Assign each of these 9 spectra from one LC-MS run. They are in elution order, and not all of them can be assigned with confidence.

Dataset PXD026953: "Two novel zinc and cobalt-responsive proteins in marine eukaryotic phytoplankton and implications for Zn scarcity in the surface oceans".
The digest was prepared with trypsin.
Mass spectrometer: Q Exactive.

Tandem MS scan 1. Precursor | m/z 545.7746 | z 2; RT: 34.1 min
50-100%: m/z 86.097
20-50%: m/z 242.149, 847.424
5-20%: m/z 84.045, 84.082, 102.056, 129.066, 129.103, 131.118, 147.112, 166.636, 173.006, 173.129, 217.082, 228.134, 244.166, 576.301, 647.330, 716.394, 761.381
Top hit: TDINAPSSTGK
Confidence: probable
Explained intensity: 61%; Protein match: Uncharacterized protein (THAPSDRAFT_12234, B8BVD1); Order taken from the database: T1-D2, P6-G10
Peak assignments:
mz,ion
84.082,Imm-K-NH3
86.097,Imm-L/I
129.103,y1-H2O
147.112,y1
217.082,b2
228.134,internal IN
576.301,y6
647.330,y7
761.381,y8

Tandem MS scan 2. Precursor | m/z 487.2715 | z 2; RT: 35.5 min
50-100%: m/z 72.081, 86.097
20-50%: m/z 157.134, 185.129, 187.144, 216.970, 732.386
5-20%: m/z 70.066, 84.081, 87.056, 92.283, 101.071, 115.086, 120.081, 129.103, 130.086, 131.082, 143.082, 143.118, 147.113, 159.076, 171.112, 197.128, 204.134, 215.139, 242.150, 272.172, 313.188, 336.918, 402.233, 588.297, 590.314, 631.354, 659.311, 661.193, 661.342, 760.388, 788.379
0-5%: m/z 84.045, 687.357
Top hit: AAVAAGTEVGK
Confidence: probable
Explained intensity: 30%; Protein match: Adenylate kinase (THAPSDRAFT_9511, B8CBJ0); Order taken from the database: G6-V9
Peak assignments:
mz,ion
72.081,Imm-V
84.045,Imm-E-H2O
84.081,Imm-K-NH3
115.086,a2
129.103,y1-H2O
130.086,y1-NH3
143.082,b2
147.113,y1
204.134,y2
242.150,b3
313.188,b4
590.314,y6
732.386,y8

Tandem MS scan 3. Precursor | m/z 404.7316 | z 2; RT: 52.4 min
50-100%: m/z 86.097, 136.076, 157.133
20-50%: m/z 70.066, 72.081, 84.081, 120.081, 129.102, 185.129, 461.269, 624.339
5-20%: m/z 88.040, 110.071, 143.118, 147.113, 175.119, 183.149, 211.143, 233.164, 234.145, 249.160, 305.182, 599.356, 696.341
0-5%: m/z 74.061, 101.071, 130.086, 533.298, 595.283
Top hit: LAYINSK
Confidence: favoured
Peak assignments:
mz,ion
84.081,Imm-K-NH3
86.097,Imm-L/I
129.102,y1-H2O
130.086,y1-NH3
136.076,Imm-Y
147.113,y1
157.133,a2
185.129,b2
234.145,y2
624.339,y5

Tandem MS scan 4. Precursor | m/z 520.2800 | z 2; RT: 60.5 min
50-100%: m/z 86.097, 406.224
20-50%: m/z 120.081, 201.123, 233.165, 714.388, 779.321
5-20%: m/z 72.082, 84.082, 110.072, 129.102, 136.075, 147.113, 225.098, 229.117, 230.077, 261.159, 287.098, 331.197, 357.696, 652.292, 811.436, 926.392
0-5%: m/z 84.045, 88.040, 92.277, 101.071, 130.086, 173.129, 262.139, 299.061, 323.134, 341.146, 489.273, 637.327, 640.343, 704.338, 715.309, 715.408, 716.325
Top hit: no reliable match

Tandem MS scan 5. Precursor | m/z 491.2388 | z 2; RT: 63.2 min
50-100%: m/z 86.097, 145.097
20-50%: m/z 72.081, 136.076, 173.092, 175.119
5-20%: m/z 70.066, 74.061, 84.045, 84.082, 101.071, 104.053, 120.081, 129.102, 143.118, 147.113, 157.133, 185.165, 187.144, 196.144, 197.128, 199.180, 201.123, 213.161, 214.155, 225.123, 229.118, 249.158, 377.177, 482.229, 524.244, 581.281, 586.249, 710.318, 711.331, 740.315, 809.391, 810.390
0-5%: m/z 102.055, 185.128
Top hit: not identified

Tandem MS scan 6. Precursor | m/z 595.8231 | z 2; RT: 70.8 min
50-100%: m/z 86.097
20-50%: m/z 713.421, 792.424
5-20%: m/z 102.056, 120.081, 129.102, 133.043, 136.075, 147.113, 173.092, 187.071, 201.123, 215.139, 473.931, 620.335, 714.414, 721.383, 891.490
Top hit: EGIVATSGSTLR
Confidence: probable
Explained intensity: 61%; Protein match: Spliceosome associated factor 3b, subunit 3 130kD spliceosome associated protein (THAPS_35239, B5YNU8); Order taken from the database: E1-G2, S7-R12
Peak assignments:
mz,ion
86.097,Imm-L/I
102.056,a1
173.092,internal AT
187.071,b2
215.139,internal TL
620.335,y6
721.383,y7
792.424,y8
891.490,y9

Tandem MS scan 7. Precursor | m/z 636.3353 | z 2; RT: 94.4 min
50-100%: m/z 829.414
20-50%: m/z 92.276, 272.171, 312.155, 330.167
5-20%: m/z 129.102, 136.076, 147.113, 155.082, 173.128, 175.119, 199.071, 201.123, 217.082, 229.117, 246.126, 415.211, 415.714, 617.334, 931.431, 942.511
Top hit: LDTLDRYFTK
Confidence: uncertain
Peak assignments:
mz,ion
129.102,y1-H2O
136.076,Imm-Y
147.113,y1
199.071,internal DT-H2O
201.123,a2
217.082,internal DT
229.117,b2
312.155,b3-H2O
330.167,b3
415.211,y6^2+
829.414,y6
942.511,y7

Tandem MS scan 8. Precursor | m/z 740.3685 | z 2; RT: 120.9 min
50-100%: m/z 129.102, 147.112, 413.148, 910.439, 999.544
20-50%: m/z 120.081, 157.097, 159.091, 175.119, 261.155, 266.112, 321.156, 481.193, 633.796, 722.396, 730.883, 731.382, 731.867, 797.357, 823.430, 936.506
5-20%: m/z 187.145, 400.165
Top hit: not identified

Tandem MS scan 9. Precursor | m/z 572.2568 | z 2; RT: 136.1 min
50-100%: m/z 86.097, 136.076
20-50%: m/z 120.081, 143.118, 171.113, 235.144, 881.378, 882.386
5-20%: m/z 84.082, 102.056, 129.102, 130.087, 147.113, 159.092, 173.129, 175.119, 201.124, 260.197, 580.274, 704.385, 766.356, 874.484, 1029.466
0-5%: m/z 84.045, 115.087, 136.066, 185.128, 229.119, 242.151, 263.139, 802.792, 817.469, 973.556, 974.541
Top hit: no confident match